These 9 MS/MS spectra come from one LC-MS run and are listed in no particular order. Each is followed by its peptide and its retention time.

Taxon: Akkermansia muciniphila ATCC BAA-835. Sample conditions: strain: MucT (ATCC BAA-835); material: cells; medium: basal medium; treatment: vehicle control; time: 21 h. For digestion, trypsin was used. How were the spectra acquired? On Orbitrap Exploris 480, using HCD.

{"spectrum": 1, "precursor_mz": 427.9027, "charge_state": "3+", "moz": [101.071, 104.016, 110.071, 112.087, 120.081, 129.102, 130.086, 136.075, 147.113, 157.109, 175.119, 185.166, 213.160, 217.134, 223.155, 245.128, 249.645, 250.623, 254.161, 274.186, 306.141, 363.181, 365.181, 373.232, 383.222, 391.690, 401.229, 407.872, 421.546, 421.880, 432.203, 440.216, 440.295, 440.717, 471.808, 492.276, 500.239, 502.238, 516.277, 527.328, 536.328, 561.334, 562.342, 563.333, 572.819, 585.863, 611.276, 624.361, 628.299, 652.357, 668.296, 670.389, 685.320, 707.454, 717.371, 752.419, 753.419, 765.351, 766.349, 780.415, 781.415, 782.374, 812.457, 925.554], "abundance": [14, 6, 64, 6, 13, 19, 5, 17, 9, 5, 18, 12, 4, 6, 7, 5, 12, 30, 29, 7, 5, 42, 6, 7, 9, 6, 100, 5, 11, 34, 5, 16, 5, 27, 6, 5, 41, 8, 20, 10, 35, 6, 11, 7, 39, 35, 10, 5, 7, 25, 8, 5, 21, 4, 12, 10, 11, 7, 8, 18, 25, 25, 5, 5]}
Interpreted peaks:
mz,ion
175.119,y1
274.186,y2
401.229,y6²⁺
516.277,y8²⁺
572.819,y9²⁺
157.109,y1-H2O
223.155,a2
110.071,imm(H)
112.087,imm(R-NH3)
Top candidate: HLETLREEVR [confident, 99%]
Looks chimeric with: RPFPPGQHGMR (3+, m/z 427.22): b2 254.161, y3 363.181, y4 500.239, y5 628.299, b6 652.357, y6 685.320, b7 780.415, y7 782.374
Retention time: 12.3 min

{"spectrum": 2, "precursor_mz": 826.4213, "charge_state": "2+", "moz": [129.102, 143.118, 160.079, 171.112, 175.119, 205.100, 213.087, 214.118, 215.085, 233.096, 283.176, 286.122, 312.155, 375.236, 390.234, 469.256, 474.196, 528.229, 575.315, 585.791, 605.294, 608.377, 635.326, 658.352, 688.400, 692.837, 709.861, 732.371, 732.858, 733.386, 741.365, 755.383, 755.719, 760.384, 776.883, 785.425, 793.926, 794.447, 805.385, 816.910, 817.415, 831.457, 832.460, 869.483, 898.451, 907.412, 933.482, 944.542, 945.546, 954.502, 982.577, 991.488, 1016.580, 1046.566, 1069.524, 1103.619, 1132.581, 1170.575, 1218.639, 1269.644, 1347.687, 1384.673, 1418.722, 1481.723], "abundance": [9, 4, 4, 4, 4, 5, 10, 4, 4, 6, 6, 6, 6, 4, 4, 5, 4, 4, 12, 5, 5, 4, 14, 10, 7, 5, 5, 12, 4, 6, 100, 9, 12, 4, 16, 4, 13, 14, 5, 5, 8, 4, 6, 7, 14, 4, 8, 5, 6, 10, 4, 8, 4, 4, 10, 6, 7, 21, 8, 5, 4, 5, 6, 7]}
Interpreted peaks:
mz,ion
175.119,y1
375.236,y3
575.315,y5
688.400,y6
954.502,y8
1069.524,y9
1170.575,y10
585.791,y10²⁺
1269.644,y11
635.326,y11²⁺
1384.673,y12
692.837,y12²⁺
1481.723,y13
741.365,y13²⁺
776.883,y14²⁺
171.112,b2
732.858,y13-NH3²⁺
143.118,a2
817.415,parent-H2O²⁺
213.087,internal-PD
312.155,internal-PDV
528.229,internal-PDVTD
Top candidate: VAPDVTDEHIAELSR [confident, 99%]
Retention time: 22.9 min

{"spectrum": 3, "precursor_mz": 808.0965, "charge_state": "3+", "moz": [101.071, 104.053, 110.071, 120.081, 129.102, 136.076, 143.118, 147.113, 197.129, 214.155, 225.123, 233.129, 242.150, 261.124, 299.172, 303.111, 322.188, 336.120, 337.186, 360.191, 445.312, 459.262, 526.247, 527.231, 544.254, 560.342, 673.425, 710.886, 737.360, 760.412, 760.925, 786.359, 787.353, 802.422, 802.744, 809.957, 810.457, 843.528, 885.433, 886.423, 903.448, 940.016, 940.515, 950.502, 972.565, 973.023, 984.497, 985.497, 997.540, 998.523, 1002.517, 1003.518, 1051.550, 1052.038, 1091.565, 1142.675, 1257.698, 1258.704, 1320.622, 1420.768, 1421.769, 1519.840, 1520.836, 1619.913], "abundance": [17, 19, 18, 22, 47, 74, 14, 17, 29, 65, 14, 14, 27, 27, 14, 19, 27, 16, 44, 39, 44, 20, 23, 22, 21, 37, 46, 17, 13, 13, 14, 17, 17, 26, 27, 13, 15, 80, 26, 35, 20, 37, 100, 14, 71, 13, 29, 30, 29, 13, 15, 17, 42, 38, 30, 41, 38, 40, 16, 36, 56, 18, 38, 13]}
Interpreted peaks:
mz,ion
147.113,y1
445.312,y4
560.342,y5
673.425,y6
843.528,y8
972.565,y9
1142.675,y11
1257.698,y12
1420.768,y13
710.886,y13²⁺
1519.840,y14
760.412,y14²⁺
809.957,y15²⁺
940.016,y17²⁺
242.150,b2
299.172,b3
544.254,b5
903.448,b8
1002.517,b9
129.102,y1-H2O
225.123,b2-NH3
526.247,b5-H2O
527.231,b5-NH3
786.359,b7-H2O
787.353,b7-NH3
885.433,b8-H2O
886.423,b8-NH3
984.497,b9-H2O
101.071,a1
214.155,a2
802.422,parent-NH3³⁺
233.129,internal-PY-CO
261.124,internal-PY
303.111,internal-GMN
336.120,internal-YDG
360.191,internal-PYV
459.262,internal-PYVV
104.053,imm(M)
136.076,imm(Y)
810.457,y15²⁺+i
985.497,b9-H2O+i
1003.518,b9+i
1258.704,y12+i
1421.769,y13+i
Top candidate: QLGMNPYVVYDGLEGLIDGKIK [confident, 99%]
Retention time: 51.8 min

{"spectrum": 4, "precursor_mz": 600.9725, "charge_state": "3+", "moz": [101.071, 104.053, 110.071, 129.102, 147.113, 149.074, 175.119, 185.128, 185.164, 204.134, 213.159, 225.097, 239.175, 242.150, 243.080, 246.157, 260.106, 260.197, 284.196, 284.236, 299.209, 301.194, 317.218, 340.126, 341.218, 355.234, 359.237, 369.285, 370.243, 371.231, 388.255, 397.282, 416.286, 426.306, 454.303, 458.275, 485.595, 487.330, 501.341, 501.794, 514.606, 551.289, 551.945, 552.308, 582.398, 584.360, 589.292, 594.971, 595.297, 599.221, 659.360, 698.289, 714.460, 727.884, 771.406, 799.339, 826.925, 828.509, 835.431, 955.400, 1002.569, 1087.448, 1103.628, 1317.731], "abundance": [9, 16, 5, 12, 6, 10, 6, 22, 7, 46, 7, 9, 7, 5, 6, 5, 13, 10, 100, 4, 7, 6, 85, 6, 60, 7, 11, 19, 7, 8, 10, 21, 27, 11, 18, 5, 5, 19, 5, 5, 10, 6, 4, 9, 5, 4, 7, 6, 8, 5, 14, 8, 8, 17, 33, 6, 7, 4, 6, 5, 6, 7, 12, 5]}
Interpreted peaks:
mz,ion
175.119,y1
246.157,y2
359.237,y3
487.330,y4
301.194,y5²⁺
714.460,y6
828.509,y7
458.275,y8²⁺
1002.569,y9
501.794,y9²⁺
1103.628,y10
552.308,y10²⁺
1317.731,y12
659.360,y12²⁺
727.884,y13²⁺
485.595,y13³⁺
771.406,y14²⁺
514.606,y14³⁺
835.431,y15²⁺
260.106,b2
599.221,b5
698.289,b6
799.339,b7
1087.448,b10
584.360,y5-NH3
826.925,y15-NH3²⁺
243.080,b2-NH3
955.400,b9-H2O
594.971,parent-H2O³⁺
595.297,parent-NH3³⁺
340.126,internal-SHD
101.071,imm(Q)
104.053,imm(M)
110.071,imm(H)
Top candidate: MQSHDVTSSNINKIAR [confident, 99%]
Retention time: 13.1 min

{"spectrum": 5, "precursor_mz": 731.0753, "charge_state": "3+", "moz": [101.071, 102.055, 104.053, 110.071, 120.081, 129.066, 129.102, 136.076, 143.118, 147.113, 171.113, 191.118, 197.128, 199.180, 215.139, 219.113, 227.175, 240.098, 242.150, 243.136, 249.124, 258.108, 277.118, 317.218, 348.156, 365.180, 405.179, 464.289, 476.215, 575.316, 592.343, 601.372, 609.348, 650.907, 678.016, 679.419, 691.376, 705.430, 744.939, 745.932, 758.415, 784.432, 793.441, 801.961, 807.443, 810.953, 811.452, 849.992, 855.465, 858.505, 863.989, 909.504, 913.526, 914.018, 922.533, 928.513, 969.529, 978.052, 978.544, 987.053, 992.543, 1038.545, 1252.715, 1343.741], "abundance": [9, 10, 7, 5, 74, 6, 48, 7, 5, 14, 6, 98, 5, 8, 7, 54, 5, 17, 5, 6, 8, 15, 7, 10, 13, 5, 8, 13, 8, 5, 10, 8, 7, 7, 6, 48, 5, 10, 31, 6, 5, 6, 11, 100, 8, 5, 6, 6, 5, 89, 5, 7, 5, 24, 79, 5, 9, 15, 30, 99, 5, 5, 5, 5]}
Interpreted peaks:
mz,ion
147.113,y1
317.218,y3
464.289,y4
592.343,y5
705.430,y6
601.372,y10²⁺
650.907,y11²⁺
679.419,y12²⁺
744.939,y13²⁺
801.961,y14²⁺
858.505,y15²⁺
922.533,y16²⁺
987.053,y17²⁺
219.113,b2
348.156,b3
476.215,b4
129.102,y1-H2O
575.316,y5-NH3
793.441,y14-NH3²⁺
849.992,y15-NH3²⁺
914.018,y16-NH3²⁺
978.052,y17-H2O²⁺
978.544,y17-NH3²⁺
855.465,b15-H2O²⁺
191.118,a2
143.118,internal-GI-CO
171.113,internal-GI
199.180,internal-LL-CO
227.175,internal-LL
240.098,internal-EQ-H2O
242.150,internal-QL
249.124,internal-FE-CO
258.108,internal-EQ
277.118,internal-FE
405.179,internal-FEQ
101.071,imm(Q)
102.055,imm(E)
104.053,imm(M)
120.081,imm(F)
Top candidate: AFEQLNMGVVRQLLQFGIK [confident, 99%]
Retention time: 51.8 min

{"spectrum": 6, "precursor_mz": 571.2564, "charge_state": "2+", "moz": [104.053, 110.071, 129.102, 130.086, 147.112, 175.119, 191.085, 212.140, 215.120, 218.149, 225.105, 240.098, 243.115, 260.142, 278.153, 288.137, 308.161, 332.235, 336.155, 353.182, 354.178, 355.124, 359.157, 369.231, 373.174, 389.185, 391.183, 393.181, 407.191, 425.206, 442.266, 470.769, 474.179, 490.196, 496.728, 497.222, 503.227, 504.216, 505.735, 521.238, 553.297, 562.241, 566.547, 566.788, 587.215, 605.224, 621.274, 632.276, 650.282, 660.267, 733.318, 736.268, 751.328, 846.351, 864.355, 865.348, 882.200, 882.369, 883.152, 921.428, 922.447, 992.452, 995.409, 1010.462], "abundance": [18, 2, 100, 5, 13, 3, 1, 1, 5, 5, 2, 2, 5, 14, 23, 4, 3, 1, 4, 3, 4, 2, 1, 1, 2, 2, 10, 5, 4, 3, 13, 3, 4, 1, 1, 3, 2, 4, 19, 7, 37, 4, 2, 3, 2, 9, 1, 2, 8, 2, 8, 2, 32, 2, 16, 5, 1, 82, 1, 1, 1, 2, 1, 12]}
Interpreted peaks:
mz,ion
147.112,y1
278.153,y2
393.181,y3
521.238,y4
650.282,y5
751.328,y6
882.369,y7
1010.462,y8
505.735,y8²⁺
260.142,b2
391.183,b3
621.274,b5
864.355,b7
129.102,y1-H2O
130.086,y1-NH3
503.227,y4-H2O
504.216,y4-NH3
632.276,y5-H2O
733.318,y6-H2O
865.348,y7-NH3
992.452,y8-H2O
496.728,y8-H2O²⁺
497.222,y8-NH3²⁺
243.115,b2-NH3
373.174,b3-H2O
846.351,b7-H2O
359.157,internal-TEQ
474.179,internal-TEQD
490.196,internal-MTEQ
104.053,imm(M)
Top candidate: MKMTEQDMK [confident, 99%]
Retention time: 10.3 min

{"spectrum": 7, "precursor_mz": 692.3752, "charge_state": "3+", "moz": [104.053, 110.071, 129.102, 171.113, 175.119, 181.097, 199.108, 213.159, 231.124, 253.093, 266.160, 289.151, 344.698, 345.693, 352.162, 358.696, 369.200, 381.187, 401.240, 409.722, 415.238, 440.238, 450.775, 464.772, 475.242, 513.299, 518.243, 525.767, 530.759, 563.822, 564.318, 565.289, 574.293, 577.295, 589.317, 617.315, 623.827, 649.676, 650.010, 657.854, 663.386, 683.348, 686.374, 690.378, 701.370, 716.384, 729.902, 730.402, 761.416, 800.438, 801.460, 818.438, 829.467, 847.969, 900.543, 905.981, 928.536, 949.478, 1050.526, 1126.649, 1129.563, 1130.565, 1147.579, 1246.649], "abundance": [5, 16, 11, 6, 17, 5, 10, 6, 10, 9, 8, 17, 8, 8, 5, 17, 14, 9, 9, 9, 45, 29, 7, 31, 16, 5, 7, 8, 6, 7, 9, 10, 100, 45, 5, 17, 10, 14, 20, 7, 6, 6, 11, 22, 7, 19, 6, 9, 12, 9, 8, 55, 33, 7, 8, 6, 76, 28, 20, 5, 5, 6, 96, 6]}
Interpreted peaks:
mz,ion
175.119,y1
369.200,y3
440.238,y4
577.295,y5
289.151,y5²⁺
690.378,y6
345.693,y6²⁺
761.416,y7
818.438,y8
409.722,y8²⁺
949.478,y9
475.242,y9²⁺
1050.526,y10
525.767,y10²⁺
1147.579,y11
574.293,y11²⁺
1246.649,y12
623.827,y12²⁺
729.902,y14²⁺
847.969,y16²⁺
649.676,y18³⁺
266.160,b2
381.187,b3
518.243,b4
617.315,b5
716.384,b6
358.696,b6²⁺
829.467,b7
415.238,b7²⁺
928.536,b8
464.772,b8²⁺
513.299,b9²⁺
563.822,b10²⁺
657.854,b12²⁺
1129.563,y11-H2O
565.289,y11-H2O²⁺
589.317,a5
900.543,a8
686.374,parent-H2O³⁺
171.113,internal-PT-CO
181.097,internal-PT-H2O
199.108,internal-PT
213.159,internal-VL
253.093,internal-HD
352.162,internal-DHV
104.053,imm(M)
110.071,imm(H)
650.010,y18³⁺+i
730.402,y14²⁺+i
1130.565,y11-H2O+i
Top candidate: KHDHVVLVPTMGALHAGHR [confident, 99%]
Retention time: 16.4 min

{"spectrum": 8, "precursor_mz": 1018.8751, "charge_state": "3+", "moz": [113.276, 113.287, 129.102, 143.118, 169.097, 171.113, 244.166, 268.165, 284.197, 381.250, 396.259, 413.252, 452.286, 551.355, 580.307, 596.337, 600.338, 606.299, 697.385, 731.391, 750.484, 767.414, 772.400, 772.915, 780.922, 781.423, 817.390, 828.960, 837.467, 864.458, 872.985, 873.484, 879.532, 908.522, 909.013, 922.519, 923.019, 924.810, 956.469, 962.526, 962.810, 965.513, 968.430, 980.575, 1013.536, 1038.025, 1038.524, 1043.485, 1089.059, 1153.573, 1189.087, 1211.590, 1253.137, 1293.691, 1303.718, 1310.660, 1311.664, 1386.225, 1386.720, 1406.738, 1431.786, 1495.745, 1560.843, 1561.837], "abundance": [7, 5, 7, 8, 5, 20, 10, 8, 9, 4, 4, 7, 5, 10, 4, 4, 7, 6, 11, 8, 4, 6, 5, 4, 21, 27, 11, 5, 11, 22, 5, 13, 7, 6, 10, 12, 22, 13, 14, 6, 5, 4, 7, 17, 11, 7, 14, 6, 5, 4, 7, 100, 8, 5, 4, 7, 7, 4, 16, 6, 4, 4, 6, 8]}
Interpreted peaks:
mz,ion
244.166,y2
600.338,y5
956.469,y9
1211.590,y12
606.299,y12²⁺
1310.660,y13
1495.745,y15
1038.025,y20²⁺
1386.225,y27²⁺
171.113,b2
284.197,b3
381.250,b4
452.286,b5
551.355,b6
750.484,b8
879.532,b9
980.575,b10
1303.718,b13
1431.786,b14
837.467,b16²⁺
872.985,b17²⁺
922.519,b18²⁺
129.102,y1-H2O
828.960,b16-NH3²⁺
962.526,b19-NH3²⁺
143.118,a2
169.097,internal-PA
268.165,internal-PAV
396.259,internal-PAVK
413.252,internal-KNAV
580.307,internal-PPEQK
596.337,internal-PAVKAE
923.019,b18²⁺+i
1038.524,y20²⁺+i
1311.664,y13+i
Top candidate: AVLPAVKAETPPEQKNAVPASPSGDVEQPK [confident, 99%]
Retention time: 20.5 min

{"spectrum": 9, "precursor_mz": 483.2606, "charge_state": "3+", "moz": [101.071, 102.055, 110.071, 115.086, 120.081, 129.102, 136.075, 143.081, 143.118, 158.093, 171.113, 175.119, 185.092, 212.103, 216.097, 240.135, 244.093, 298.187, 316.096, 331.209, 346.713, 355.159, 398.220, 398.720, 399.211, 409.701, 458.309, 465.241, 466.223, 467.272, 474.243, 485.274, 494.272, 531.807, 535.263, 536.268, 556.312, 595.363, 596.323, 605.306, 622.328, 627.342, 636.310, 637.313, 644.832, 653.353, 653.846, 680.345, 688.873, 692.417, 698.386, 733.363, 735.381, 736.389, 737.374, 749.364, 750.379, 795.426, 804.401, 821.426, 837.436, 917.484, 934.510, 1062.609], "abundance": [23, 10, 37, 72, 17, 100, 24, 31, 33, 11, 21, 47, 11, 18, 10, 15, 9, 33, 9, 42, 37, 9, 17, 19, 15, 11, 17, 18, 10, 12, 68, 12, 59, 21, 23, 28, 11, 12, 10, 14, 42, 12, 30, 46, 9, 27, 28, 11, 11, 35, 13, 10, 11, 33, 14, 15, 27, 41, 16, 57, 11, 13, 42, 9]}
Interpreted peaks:
mz,ion
175.119,y1
331.209,y3
494.272,y4
622.328,y5
750.379,y6
821.426,y7
934.510,y8
1062.609,y9
531.807,y9²⁺
596.323,y10²⁺
653.353,y11²⁺
688.873,y12²⁺
143.081,b2
627.342,b6
698.386,b7
158.093,y1-NH3
605.306,y5-NH3
733.363,y6-NH3
804.401,y7-NH3
917.484,y8-NH3
644.832,y11-NH3²⁺
680.345,y12-NH3²⁺
115.086,a2
216.097,internal-NE-CO
244.093,internal-NE
485.274,internal-NEKL
101.071,imm(Q)
102.055,imm(E)
136.075,imm(Y)
Top candidate: AANEKLAQQYGVR [confident, 99%]
Retention time: 15.1 min